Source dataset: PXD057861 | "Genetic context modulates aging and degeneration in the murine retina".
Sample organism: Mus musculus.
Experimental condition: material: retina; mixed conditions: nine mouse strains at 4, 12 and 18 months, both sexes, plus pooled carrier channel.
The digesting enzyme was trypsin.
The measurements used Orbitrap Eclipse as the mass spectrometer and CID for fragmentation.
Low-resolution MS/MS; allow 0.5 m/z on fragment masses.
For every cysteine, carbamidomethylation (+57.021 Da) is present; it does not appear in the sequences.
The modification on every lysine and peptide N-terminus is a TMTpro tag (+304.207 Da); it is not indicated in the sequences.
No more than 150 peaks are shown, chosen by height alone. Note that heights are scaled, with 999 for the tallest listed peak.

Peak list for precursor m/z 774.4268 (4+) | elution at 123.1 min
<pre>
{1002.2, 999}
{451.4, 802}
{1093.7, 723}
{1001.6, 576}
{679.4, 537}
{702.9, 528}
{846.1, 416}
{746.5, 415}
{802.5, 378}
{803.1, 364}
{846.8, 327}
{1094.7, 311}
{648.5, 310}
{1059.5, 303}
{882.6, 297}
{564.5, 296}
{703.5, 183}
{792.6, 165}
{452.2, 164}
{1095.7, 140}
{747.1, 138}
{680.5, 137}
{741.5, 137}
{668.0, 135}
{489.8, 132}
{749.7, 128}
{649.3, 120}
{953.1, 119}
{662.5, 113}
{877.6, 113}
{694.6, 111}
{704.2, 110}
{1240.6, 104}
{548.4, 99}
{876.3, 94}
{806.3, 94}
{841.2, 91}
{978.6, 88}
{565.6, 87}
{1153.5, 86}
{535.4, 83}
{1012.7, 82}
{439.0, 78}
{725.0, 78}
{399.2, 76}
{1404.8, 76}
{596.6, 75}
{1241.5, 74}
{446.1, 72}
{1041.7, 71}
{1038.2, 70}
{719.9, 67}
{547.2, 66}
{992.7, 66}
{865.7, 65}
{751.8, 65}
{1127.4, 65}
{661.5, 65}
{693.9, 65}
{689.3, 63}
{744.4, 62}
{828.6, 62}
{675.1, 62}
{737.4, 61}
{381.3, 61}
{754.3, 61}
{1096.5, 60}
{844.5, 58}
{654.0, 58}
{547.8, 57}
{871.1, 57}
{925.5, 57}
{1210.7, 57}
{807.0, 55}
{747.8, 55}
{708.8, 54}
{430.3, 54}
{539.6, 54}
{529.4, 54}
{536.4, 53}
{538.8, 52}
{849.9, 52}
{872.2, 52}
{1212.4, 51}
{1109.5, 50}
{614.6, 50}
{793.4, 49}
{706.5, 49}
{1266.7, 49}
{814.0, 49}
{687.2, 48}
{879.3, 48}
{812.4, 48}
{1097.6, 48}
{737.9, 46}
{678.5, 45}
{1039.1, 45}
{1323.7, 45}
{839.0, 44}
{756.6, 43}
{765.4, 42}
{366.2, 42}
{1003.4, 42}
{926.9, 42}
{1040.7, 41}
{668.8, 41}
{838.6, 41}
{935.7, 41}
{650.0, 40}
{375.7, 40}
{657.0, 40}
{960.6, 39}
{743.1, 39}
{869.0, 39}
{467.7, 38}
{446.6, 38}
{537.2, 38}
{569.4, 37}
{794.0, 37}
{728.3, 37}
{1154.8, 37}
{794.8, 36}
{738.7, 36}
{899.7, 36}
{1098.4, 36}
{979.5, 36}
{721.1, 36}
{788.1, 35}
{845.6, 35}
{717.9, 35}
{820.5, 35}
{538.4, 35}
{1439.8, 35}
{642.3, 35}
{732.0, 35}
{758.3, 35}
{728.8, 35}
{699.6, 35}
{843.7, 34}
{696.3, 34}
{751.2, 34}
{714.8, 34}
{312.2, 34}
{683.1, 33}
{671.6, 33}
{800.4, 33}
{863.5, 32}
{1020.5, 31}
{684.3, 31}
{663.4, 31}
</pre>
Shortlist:
* MVITQTDPDVSPGTTNLDIIDLK	almost certain
Mods: only the fixed ones | Chemical formula: C123[13C]14H230N28[15N]4O45S | Share of listed intensity explained: 41% | Backbone bonds with an ion: 12 of 22 | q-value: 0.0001 | Source protein: MAM domain-containing glycosylphosphatidylinositol anchor protein 2 (Mdga2, P60755) | Location: 386-408 | Residues the ladder does not order: M1-V2, T4-Q5, D9-V10, P12-I19
Peak identities: y1 451.4, y1 M+1 452.2, b2 535.4, y2 564.5, y2 M+1 565.6, b3 648.5, b3 M+1 649.3, y3-H2O 661.5, y3-NH3 662.5, y3-NH3 M+1 663.4, y3 679.4, y3 M+1 680.5, b11^2 746.5, y4 792.6, y12^2 802.5, y13^2 846.1, b5 877.6, y15^2 953.1, b6-H2O 960.6, b6 978.6, b6 M+1 979.5, y16^2 1001.6, y17^2 1059.5, b7 1093.7, b7 M+1 1094.7, b10 1404.8